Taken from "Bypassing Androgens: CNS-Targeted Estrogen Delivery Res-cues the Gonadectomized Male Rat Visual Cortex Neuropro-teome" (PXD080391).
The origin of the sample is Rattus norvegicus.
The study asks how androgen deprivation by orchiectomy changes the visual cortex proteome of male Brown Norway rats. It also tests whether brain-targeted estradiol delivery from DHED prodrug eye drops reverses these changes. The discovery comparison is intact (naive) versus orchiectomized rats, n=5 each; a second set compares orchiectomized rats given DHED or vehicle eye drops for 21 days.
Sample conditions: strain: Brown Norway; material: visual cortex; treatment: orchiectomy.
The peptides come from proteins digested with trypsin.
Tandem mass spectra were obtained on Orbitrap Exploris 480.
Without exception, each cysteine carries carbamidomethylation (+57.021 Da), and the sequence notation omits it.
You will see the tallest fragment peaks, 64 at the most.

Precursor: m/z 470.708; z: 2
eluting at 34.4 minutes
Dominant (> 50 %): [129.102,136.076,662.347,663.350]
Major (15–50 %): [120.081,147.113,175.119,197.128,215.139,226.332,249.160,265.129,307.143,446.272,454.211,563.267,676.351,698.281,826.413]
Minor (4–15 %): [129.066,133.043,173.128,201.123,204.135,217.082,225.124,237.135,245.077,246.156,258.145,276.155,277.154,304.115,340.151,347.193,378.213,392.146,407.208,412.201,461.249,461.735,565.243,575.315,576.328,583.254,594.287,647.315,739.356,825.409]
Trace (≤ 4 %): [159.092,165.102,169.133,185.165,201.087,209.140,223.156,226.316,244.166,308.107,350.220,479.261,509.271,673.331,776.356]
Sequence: EIDEFCK (very high)
Calculated mass: 939.4008 Da; Share of listed intensity explained: 23%; Backbone bonds with an ion: 5 of 6; From protein: Sorbitol dehydrogenase (Sord, P27867); Residues: 101-107; Species: Rattus norvegicus
Annotation: 147.113 -> y1, 307.143 -> y2, 454.211 -> y3, 583.254 -> y4, 698.281 -> y5, 129.102 -> y1-H2O, 565.243 -> y4-H2O, 225.124 -> b2-H2O, 340.151 -> b3-H2O, 215.139 -> a2, 120.081 -> imm. F, 133.043 -> imm. C(cam)
Likely also present: LYSESLAR (2+), giving 175.119 -> y1, 246.156 -> y2, 277.154 -> b2, 446.272 -> y4, 575.315 -> y5, 662.347 -> y6, 825.409 -> y7